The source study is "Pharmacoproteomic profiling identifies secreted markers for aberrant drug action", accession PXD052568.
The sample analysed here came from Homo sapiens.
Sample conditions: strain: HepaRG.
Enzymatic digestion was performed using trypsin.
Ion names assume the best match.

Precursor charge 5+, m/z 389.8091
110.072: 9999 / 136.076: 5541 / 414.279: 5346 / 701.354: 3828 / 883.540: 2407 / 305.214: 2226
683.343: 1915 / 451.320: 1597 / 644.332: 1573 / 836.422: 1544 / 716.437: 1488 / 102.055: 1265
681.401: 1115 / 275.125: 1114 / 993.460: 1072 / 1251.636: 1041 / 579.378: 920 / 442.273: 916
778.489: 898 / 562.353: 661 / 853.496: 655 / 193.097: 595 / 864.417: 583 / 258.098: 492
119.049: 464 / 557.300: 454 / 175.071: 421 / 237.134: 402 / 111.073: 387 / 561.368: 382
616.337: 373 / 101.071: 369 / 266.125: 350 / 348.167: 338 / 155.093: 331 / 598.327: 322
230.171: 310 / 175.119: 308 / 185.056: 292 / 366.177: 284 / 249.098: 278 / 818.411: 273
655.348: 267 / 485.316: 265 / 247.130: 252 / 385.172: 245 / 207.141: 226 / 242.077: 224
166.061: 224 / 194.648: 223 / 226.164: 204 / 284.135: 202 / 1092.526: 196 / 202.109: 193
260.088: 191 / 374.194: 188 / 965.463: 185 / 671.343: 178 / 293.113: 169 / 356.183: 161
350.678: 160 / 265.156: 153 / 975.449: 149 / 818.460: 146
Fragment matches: Imm-Q = 101.071; Imm-E = 102.055; Imm-H = 110.072; Imm-H iso1 = 111.073; Imm-Y = 136.076; y_1 2+ = 226.164; int(VH) = 237.134; int(DSG-H2O) = 242.077; int(HH-CO) = 247.130; int(DSG) = 260.088; int(HQ) = 266.125; int(HH) = 275.125; int(YE) = 293.113; intact tag = 305.214; int(EVH-H2O) = 348.167; int(EVH) = 366.177; int(VHH) = 374.194; a_1 = 414.279; b_1 = 442.273; y_1 = 451.320; b_2 = 557.300; y_2-H2O = 561.368; y_2-NH3 = 562.353; y_2 = 579.378; a_3 = 616.337; b_3 = 644.332; b_4-H2O = 683.343; b_4 = 701.354; y_3 = 716.437; a_5 = 836.422; y_4 = 853.496; b_5 = 864.417; a_6 = 965.463; b_6-H2O = 975.449; b_6 = 993.460; b_7 = 1092.526
Possible identities:
1. [+304.2071]-HDSGYEVHHQK[+304.2071] (confidence 0.99)
Formula: C73[13C]14H131N21[15N]4O25
Calculated monoisotopic mass: 1944.0099 Da
Cleavages seen: 10 of 10
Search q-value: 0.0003
Measured neutral mass: 1944.009 Da
Order not fixed by the main ion series: none